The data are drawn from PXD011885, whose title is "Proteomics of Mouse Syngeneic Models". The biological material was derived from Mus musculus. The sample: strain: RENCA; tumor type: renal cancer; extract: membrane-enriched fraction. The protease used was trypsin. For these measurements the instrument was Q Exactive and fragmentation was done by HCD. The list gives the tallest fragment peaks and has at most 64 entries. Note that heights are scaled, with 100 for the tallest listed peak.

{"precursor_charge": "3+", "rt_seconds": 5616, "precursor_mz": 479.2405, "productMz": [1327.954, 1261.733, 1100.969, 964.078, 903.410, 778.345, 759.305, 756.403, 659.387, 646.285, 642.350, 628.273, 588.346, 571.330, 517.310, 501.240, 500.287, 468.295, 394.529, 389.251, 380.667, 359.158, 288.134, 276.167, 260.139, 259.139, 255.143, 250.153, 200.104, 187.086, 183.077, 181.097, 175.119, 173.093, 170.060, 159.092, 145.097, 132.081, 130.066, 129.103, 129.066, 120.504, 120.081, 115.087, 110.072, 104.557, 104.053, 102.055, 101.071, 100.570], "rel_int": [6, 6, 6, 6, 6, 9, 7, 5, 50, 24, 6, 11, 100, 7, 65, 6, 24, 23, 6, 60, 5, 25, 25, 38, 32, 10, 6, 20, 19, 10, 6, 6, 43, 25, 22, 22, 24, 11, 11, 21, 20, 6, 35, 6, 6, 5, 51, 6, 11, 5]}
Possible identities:
1. TWTAADMAAQITR	0.99
Elemental formula: C61H98N18O20S; Explained intensity: 70%; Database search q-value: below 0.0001; Order not shown by the fragments: T1-W2, T3-D6
Fragment assignments: 101.071 immonium Q, 104.053 immonium M, 145.097 internal-TA-28, 159.092 immonium W, 173.093 internal-TA, 175.119 y1, 200.104 internal-AQ, 250.153 y4-18^2+, 259.139 y2-17, 260.139 a2, 276.167 y2, 288.134 b2, 359.158 internal-TAAD, 389.251 y3, 500.287 y4-17, 517.310 y4, 588.346 y5, 628.273 b6-18, 646.285 b6, 659.387 y6